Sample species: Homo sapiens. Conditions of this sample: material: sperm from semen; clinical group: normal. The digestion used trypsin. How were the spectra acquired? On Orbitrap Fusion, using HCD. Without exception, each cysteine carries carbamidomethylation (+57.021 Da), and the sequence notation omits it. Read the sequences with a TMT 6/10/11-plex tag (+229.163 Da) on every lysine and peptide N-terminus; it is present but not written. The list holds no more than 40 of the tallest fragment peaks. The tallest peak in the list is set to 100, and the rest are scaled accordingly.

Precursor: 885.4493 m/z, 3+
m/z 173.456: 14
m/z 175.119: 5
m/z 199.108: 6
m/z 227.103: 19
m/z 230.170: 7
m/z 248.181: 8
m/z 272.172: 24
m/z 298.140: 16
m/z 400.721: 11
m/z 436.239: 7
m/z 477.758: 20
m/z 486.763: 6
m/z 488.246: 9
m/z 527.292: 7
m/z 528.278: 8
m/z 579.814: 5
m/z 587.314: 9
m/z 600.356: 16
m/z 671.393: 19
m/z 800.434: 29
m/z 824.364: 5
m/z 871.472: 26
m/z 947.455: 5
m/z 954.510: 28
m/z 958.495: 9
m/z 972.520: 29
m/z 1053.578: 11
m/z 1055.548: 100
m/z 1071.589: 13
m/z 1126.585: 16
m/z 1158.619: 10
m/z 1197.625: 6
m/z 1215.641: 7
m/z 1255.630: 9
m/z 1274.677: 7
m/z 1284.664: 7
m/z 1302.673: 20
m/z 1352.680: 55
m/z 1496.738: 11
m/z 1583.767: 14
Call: ELQAEATVSGSPEAPGTNVVSEPR
How sure: very strong, 99%
Elemental formula: C109[13C]4H185N30[15N]O42; Error: -5.2 ppm; Protein match: UBX domain-containing protein 6 (UBXN6, Q9BZV1)
Fragment annotation: y10 1055.548 | y13 1352.680 | b5 800.434 | b7 972.520 | b7-H2O 954.510 | b6 871.472 | y2 272.172 | b11 1302.673 | internal-PE 227.103 | b4 671.393 | b3 600.356 | internal-PEA 298.140 | y11 1126.585 | y16 1583.767 | b8 1071.589 | y15 1496.738 | y7^2 400.721 | b8-H2O 1053.578 | b9 1158.619 | y12 1255.630 | y5 587.314 | y9 958.495 | y4 488.246 | y10^2 528.278 | whole tag 230.170 | b10 1215.641 | a11 1274.677 | b11-H2O 1284.664 | internal-PE-CO 199.108 | b10-H2O 1197.625 | y1 175.119